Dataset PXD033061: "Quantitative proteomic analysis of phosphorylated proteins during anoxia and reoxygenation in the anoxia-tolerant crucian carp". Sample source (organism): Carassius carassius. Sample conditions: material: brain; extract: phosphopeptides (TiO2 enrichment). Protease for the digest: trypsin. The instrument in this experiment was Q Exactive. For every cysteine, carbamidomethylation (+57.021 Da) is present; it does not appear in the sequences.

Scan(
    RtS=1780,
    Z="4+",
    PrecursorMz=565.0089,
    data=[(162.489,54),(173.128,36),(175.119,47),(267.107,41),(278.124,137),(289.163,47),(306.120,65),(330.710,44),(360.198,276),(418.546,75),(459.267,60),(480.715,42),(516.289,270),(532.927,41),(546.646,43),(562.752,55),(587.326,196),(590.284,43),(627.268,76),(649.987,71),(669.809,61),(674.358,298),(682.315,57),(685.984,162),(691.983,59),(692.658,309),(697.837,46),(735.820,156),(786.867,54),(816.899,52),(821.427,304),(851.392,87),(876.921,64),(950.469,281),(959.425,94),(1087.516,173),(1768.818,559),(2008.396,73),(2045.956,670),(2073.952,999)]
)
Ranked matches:
1) LTGHHETS(+79.97)NIHEFSAGVANR (about even)
2) LTGHHET(+79.97)SNIHEFSAGVANR (less likely)
3) LT(+79.97)GHHETSNIHEFSAGVANR (less likely)
Observed mass: 2256.006 Da
Fragment assignments, assuming the first: [(175.119, "y1+"), (267.107, "internal HE"), (289.163, "y2+"), (360.198, "y3+"), (459.267, "y4+"), (516.289, "y5+"), (587.326, "y6+"), (669.809, "b12-H3PO4++"), (674.358, "y7+"), (786.867, "b14-H3PO4++"), (821.427, "y8+"), (950.469, "y9+"), (959.425, "b9-H3PO4+"), (2045.956, "y19-H3PO4+")]